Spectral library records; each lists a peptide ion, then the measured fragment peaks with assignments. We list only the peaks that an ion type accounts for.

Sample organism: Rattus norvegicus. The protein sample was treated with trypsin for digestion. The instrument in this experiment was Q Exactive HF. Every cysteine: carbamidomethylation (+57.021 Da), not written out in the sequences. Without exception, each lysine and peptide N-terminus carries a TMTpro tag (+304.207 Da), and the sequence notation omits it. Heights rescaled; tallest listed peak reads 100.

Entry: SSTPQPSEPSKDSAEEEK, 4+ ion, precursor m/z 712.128
157.097 4 PS-CO internal
167.081 8 PS-H2O internal
185.092 5 PS internal
198.124 3 PQ-CO internal
226.118 23 PQ internal
296.124 11 PSE-H2O internal
305.214 5 whole tag
314.135 6 PSE internal
392.246 5 b(1)
451.320 16 y(1)
461.268 4 b(2)-H2O
479.278 11 b(2)
552.331 11 a(3)
562.316 22 b(3)-H2O
562.351 3 y(2)-H2O
580.326 84 b(3)
580.362 12 y(2)
617.394 3 PSK internal
659.367 3 b(4)-H2O
691.395 3 y(3)-H2O
709.405 13 y(3)
732.421 10 PSKD internal
777.443 12 a(5)
805.437 62 b(5)
820.436 3 y(4)-H2O
838.447 11 y(4)
890.490 4 PSKDSA internal
909.484 6 y(5)
1111.545 6 y(7)
1118.566 6 b(8)
1543.845 5 y(8)
1630.877 7 y(9)
1709.919 10 y(10)-H2O
1727.929 100 y(10)
1838.960 6 y(11)-H2O
1856.971 9 y(11)
1925.992 3 y(12)-H2O
1944.004 12 y(12)
1991.023 8 b(14)-NH3
2023.047 10 y(13)-H2O
2041.057 70 y(13)
2151.094 3 y(14)-H2O
Match confidence: secure, 99%

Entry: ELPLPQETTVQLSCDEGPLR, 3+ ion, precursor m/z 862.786
175.119 5 y(1)
198.124 2 PQ-CO internal
226.119 18 PQ internal
228.134 2 VQ internal
305.214 2 whole tag
355.161 19 PQE internal
368.229 2 y(3)-NH3
385.256 3 y(3)
425.252 2 y(4)-NH3
434.257 10 b(1)
442.277 10 y(4)
456.209 3 PQET internal
519.346 2 a(2)
547.341 26 b(2)
571.320 11 y(5)
644.394 10 b(3)
686.348 4 y(6)
729.483 15 a(4)
757.478 100 b(4)
846.377 8 y(7)
933.409 32 y(8)
982.590 7 b(6)
1046.494 21 y(9)
1111.632 7 b(7)
1156.542 5 y(10)-H2O
1157.527 9 y(10)-NH3
1174.552 26 y(10)
1212.680 2 b(8)
1273.620 14 y(11)
1295.719 6 b(9)-H2O
1374.669 9 y(12)
1394.783 1 b(10)-H2O
1475.716 6 y(13)
1586.745 2 y(14)-H2O
1604.759 4 y(14)
Match confidence: secure, 99%

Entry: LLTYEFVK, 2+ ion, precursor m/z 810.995
120.081 22 imm. F
136.076 14 imm. Y
305.215 42 whole tag
390.304 35 a(1)
418.299 84 b(1)
451.320 73 y(1)
531.383 43 b(2)
550.388 28 y(2)
614.421 9 b(3)-H2O
632.430 41 b(3)
697.457 36 y(3)
767.498 9 a(4)
795.494 22 b(4)
826.500 28 y(4)
896.540 11 a(5)
924.536 67 b(5)
989.563 27 y(5)
1071.605 53 b(6)
1090.611 25 y(6)
1170.673 31 b(7)
1203.696 23 y(7)
1620.986 100 prec
Match confidence: secure, 99%